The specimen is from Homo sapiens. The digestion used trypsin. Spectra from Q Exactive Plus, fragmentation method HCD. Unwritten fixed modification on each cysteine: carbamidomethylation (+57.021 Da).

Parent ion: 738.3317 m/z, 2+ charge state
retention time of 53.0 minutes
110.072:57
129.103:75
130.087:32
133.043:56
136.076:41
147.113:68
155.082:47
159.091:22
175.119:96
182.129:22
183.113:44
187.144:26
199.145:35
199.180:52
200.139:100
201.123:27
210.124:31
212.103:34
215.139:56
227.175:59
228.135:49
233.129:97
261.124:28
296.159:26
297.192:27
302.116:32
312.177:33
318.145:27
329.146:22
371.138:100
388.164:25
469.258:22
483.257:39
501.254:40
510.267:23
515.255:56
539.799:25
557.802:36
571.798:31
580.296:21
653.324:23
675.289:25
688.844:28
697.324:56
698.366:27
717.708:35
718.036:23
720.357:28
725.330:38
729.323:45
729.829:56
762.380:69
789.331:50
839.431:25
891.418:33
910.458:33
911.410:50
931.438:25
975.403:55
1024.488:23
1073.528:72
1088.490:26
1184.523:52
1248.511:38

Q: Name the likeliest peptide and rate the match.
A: QVCLWNSM[+15.9949]EHR
Match probability: 0.99

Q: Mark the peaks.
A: 110.072 immonium H, 133.043 immonium C(cam), 159.091 immonium W, 175.119 y1, 200.139 a2, 210.124 b2-18, 228.135 b2, 312.177 y2, 329.146 y5-18^2, 371.138 b3-17, 388.164 b3, 501.254 b4, 675.289 y5, 725.330 y6-64, 729.323 precursor-18^2, 729.829 precursor-18^2+i, 789.331 y6, 911.410 y7-64, 975.403 y7, 1088.490 y8, 1184.523 y9-64, 1248.511 y9